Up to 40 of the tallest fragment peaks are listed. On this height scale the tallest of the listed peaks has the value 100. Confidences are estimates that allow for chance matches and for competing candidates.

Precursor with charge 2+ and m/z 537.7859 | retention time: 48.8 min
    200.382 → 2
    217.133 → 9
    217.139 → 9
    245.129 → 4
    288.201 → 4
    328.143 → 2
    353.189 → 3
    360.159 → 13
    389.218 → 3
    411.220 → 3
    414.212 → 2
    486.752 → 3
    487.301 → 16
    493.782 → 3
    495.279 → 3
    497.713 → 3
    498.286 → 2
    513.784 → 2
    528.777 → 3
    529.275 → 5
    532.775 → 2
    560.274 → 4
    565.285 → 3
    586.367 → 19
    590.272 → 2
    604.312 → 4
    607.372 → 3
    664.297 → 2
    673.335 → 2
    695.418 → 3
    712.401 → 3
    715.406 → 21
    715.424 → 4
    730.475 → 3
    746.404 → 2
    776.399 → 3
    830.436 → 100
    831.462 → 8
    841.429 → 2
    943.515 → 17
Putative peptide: MIDEVQALR (confidence 50%); else MLDEVQALR (confidence 50%)
The sequence fits with Ile and with Leu.
Measured neutral mass: 1073.557 Da
Annotated peaks for the first candidate:
830.436: y7
715.406: y6
586.367: y5
943.515: y8
487.301: y4
360.159: b3
217.139: a2
529.275: prec-NH3 2+
245.129: b2
288.201: y2
528.777: prec-H2O 2+

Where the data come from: The biological material was derived from Flavobacterium johnsoniae. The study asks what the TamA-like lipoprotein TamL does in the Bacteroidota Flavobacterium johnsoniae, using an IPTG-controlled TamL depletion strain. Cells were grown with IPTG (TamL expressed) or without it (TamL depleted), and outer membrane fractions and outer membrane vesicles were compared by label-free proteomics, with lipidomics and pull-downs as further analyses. Sample details: medium: CYE medium. The peptides come from proteins digested with trypsin. MS instrument: timsTOF Pro.